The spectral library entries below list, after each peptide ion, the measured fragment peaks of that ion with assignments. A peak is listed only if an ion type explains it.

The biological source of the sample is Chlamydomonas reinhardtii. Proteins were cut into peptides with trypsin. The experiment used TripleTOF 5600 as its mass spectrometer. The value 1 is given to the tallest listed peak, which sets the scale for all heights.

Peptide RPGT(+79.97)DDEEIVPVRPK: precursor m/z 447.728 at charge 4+
(254.166 0.15) (b2) | (298.695 0.39) (y5++) | (348.228 0.15) (y6++) | (353.233 0.10) (internal-PVR)
(499.340 0.15) (y4) | (509.247 0.10) (b5-H3PO4) | (596.392 1.00) (y5) | (624.273 0.39) (b6-H3PO4)
(695.456 0.15) (y6) | (753.326 0.15) (b7-H3PO4) | (882.365 0.24) (b8-H3PO4)
Confidence in the match: 99%